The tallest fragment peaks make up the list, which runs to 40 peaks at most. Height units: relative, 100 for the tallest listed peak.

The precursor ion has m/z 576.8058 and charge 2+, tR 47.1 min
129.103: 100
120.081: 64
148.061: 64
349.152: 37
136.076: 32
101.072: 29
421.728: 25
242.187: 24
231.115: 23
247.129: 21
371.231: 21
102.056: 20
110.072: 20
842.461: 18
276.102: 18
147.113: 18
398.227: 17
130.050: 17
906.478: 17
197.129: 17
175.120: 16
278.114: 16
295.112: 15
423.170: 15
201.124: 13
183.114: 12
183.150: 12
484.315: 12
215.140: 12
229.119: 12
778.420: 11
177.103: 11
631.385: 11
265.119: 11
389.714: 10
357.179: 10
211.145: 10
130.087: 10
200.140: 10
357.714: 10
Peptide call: LKEIFM(+15.99)QVE, probability 99%
Calculated monoisotopic mass: 1151.5896 Da; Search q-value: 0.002; Protein: Myosin-10 (MYH10, P35580); Residues: 1851-1859; Species: Homo sapiens; Specificity: one end was not made by the enzyme; Order not fixed by the main ion series: L1-K2
Assigned peaks: 148.061 (y1); 247.129 (y2); 242.187 (b2); 371.231 (b3); 484.315 (b4); 631.385 (b5); 778.420 (b6); 389.714 (b6 2+); 906.478 (b7); 130.050 (y1-H2O); 229.119 (y2-H2O); 357.179 (y3-H2O); 423.170 (internal FM(+15.99)Q); 101.072 (Imm-Q); 102.056 (Imm-E); 120.081 (Imm-F)

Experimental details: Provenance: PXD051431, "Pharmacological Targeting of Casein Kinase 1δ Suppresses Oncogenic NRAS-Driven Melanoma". Taxonomy: Homo sapiens. Sample details: strain: SK-MEL-103; material: cells; treatment: bait: FLAG-S-NRAS Q61R; extract: tandem affinity purification (anti-FLAG then S-protein). The protease here was trypsin. How were the spectra acquired? On Q Exactive, using HCD.